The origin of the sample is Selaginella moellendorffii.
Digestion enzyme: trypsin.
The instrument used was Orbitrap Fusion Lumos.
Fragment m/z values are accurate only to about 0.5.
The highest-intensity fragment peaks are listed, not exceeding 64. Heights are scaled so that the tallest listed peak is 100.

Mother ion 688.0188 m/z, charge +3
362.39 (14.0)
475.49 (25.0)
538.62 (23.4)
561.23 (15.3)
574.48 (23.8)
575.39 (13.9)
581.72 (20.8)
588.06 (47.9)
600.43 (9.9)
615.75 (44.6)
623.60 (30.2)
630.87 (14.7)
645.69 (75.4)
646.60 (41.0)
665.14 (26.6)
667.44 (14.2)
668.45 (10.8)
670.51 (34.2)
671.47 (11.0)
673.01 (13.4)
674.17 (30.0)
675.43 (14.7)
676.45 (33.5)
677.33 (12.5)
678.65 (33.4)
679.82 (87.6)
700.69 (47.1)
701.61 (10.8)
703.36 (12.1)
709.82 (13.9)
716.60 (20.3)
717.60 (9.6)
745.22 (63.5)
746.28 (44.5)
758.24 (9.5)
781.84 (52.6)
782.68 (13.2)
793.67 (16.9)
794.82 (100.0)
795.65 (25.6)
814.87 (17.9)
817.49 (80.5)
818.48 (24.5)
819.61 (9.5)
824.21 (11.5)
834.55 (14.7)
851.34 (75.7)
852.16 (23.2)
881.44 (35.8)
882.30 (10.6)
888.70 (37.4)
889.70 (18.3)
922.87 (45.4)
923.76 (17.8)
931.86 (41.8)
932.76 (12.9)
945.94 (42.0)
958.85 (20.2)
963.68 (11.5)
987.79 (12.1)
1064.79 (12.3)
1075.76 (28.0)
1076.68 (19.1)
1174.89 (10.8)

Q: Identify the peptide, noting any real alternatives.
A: TVSEGGFDPNAVATAAVLQSK
Probability correct: 0.99
Alternatives: none in contention

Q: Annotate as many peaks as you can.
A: {"362.39": "y3", "475.49": "y4", "574.48": "y5", "645.69": "y6", "716.60": "y7", "817.49": "y8", "888.70": "y9", "987.79": "y10", "931.86": "y19++", "678.65": "b7", "793.67": "b8", "1075.76": "b11", "538.62": "b11++", "1174.89": "b12", "588.06": "b12++", "623.60": "b13++", "674.17": "b14++", "709.82": "b15++", "745.22": "b16++", "794.82": "b17++", "851.34": "b18++", "958.85": "b20++", "665.14": "b14-H2O++", "700.69": "b15-H2O++", "646.60": "y6 M+1", "717.60": "y7 M+1", "818.48": "y8 M+1", "889.70": "y9 M+1", "1076.68": "b11 M+1"}

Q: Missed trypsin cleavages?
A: The peptide contains none.

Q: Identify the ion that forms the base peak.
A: m/z 794.82 = b17++; the first 17 residues (TVSEGGFDPNAVATAAV), charge 2+.

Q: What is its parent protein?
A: 23 kDa subunit of oxygen evolving system of photosystem II (SELMODRAFT_136349, D8TBL6), residues 130 to 150 (not unique: other genes encoding it, 1).